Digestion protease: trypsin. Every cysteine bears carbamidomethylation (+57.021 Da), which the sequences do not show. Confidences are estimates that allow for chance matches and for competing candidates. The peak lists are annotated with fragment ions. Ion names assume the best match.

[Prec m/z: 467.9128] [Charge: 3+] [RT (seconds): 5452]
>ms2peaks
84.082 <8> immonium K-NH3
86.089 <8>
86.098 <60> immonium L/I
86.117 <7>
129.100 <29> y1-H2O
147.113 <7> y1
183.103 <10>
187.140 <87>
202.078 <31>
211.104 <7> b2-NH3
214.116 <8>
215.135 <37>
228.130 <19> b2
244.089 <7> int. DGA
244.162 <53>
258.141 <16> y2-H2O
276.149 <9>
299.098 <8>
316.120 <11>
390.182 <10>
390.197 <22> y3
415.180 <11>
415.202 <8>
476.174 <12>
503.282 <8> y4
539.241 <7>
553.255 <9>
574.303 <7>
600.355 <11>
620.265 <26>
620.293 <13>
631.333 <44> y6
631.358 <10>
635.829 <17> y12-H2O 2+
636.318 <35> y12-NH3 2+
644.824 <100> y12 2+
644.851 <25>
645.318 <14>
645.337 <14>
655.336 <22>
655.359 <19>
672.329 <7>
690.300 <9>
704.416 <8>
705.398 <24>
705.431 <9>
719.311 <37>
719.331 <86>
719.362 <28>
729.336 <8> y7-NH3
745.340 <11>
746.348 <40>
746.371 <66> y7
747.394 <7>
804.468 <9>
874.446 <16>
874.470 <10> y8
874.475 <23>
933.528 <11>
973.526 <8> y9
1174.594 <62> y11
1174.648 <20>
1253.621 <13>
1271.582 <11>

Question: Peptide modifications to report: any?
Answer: No, nothing to report.

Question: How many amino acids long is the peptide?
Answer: Peptide length = 13 residues.

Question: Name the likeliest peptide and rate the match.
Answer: INSNVKDGAINEK
Probability correct: 0.99

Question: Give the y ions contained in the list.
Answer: y1, y3, y4, y6, y7, y8, y9, y11 and y12.

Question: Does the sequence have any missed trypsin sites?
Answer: Total missed: 1 (after K6).